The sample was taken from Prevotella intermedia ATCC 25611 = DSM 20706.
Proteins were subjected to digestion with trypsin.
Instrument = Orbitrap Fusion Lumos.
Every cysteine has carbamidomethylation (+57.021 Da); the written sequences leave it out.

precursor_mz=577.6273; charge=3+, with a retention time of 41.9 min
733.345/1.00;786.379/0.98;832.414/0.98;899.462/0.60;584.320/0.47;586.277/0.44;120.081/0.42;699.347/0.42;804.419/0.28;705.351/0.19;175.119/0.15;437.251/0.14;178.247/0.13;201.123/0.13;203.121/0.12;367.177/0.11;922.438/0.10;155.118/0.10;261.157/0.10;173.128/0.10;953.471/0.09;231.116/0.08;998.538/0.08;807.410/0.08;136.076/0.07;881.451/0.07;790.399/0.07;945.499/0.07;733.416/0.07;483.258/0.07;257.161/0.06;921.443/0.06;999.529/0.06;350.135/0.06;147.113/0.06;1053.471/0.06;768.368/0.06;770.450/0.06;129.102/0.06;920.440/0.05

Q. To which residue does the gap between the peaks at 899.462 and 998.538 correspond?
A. The match is valine (V): gap 99.076, residue mass 99.068.

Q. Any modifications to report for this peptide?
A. None.

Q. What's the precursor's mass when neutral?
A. 1729.860 Da [(m/z − 1.00728) × 3].

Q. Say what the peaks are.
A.
175.119 y1+ +R
437.251 y3+ +YV
584.320 y4+ +F
699.347 y5+ +D
786.379 y6+ +S
899.462 y7+ +L
998.538 y8+ +V
586.277 b5+
733.345 b6+ +F
367.177 b6++
832.414 b7+ +V
945.499 b8+ +L
257.161 y2-NH3+
768.368 y6-H2O+
881.451 y7-H2O+
705.351 a6+
804.419 a7+
173.128 internal LS-CO
201.123 internal LS
350.135 internal SDF
120.081 Imm-F
136.076 Imm-Y

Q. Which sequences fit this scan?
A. RPCTAFVLSDFYVR - firm